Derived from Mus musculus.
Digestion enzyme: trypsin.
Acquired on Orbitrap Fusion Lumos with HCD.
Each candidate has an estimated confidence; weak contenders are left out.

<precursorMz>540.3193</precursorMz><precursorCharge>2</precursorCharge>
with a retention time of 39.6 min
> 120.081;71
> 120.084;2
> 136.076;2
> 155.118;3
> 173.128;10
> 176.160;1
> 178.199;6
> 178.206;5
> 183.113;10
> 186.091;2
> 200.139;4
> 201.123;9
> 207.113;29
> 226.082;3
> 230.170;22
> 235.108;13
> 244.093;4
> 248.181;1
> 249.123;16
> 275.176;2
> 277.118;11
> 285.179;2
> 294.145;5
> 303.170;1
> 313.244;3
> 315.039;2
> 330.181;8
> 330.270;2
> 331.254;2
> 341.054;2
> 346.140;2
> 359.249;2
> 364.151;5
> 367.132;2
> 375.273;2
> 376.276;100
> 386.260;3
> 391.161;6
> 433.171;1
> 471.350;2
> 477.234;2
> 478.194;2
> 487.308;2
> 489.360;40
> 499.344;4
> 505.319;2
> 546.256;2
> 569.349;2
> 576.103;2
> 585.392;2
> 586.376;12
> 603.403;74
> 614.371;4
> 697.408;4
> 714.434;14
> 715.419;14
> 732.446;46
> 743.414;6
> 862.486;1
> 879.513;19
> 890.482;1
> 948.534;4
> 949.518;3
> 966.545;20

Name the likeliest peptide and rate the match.
ISFENLK[+229.1629]
Assignment confidence: confident
Next best: none found

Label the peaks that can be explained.
ion	m/z
y1	376.276
y2	489.360
y3	603.403
y4	732.446
y5	879.513
y6	966.545
b2	201.123
b4	477.234
y1-NH3	359.249
y2-H2O	471.350
y3-H2O	585.392
y3-NH3	586.376
y4-H2O	714.434
y4-NH3	715.419
y5-NH3	862.486
y6-H2O	948.534
y6-NH3	949.518
b2-H2O	183.113
b3-H2O	330.181
a2	173.128
internal SF-CO	207.113
internal EN-H2O	226.082
internal SF	235.108
internal EN	244.093
internal FE-CO	249.123
internal FE	277.118
internal SFE-H2O	346.140
internal SFE	364.151
internal FEN	391.161
internal SFEN	478.194
Imm-F	120.081
cleaved tag	230.170

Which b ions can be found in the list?
b2 and b4.

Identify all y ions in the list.
y1, y2, y3, y4, y5 and y6.

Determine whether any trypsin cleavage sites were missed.
Zero missed sites.